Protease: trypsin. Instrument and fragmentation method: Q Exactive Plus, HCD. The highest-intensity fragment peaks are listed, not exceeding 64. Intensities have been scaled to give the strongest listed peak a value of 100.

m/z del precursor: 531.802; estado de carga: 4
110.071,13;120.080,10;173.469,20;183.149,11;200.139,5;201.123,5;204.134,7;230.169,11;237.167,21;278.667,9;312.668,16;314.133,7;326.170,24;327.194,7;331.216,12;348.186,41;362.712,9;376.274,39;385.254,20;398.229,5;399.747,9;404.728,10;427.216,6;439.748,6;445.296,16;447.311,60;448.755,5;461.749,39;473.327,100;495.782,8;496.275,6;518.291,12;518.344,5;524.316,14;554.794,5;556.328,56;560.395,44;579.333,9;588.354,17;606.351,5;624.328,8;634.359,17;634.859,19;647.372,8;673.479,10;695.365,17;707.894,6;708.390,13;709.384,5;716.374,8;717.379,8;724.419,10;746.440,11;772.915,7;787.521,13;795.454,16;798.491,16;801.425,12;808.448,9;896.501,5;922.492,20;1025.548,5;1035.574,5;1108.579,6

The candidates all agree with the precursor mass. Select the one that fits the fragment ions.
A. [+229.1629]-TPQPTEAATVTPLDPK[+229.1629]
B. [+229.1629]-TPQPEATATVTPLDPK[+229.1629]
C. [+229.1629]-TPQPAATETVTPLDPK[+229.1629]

Best fit: C
Ion matches (b and y): 9 for A, 9 for B and 12 for C.

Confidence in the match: 0.99
Interpreted peaks:
473.327	y2
556.328	b3
376.274	y1
326.170	int(PLD)
237.167	y2++
588.354	y3
798.491	y5
795.454	b6
331.216	b1
230.169	cleaved tag
724.419	b5
399.747	y5++
427.216	int(TPLD)
1108.579	b9-H2O
1025.548	b8
896.501	b7
Probably mixed in: [+229.1629]-HEQALNILAK[+229.1629] [z=3] - y2 447.311, y3 560.395, b3 624.328, y4 673.479, b4 695.365, y5 787.521, b5 808.448, b6 922.492, b7 1035.574